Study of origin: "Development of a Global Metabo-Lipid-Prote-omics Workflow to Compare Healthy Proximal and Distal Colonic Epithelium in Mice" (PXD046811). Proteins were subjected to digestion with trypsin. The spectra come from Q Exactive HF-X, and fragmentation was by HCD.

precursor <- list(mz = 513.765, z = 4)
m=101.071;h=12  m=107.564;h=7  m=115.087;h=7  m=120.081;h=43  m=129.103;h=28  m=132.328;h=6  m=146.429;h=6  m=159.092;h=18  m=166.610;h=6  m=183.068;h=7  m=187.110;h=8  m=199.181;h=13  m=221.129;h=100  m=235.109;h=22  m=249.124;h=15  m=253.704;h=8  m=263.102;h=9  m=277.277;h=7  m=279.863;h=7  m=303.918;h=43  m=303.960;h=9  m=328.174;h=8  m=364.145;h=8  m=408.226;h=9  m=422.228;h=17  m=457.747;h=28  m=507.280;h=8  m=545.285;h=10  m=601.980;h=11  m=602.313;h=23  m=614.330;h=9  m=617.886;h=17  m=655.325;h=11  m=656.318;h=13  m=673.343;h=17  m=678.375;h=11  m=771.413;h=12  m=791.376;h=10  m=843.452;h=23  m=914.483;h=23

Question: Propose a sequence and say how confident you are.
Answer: TFDFWKDVVAGIQHNFK, 99%

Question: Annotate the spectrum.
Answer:
m/z 101.071: imm(Q)
m/z 120.081: imm(F)
m/z 129.103: y(1)-H2O
m/z 159.092: imm(W)
m/z 221.129: a(2)
m/z 235.109: int FD-CO
m/z 249.124: b(2)
m/z 263.102: int FD
m/z 408.226: y(3)
m/z 422.228: y(7) 2+
m/z 457.747: y(8) 2+
m/z 507.280: y(9) 2+
m/z 545.285: y(4)
m/z 601.980: y(15) 3+
m/z 602.313: y(15) 3+ isotope
m/z 614.330: y(11) 2+
m/z 656.318: y(5)-NH3
m/z 673.343: y(5)
m/z 678.375: y(12) 2+
m/z 771.413: y(13) 2+
m/z 843.452: y(7)
m/z 914.483: y(8)

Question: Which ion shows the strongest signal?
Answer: The signal at m/z 221.129 corresponds to a(2), namely the first 2 residues (TF), charge 1+, minus CO.

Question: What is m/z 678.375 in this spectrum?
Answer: The signal at m/z 678.375 corresponds to y(12) 2+, namely the last 12 residues (KDVVAGIQHNFK), charge 2+.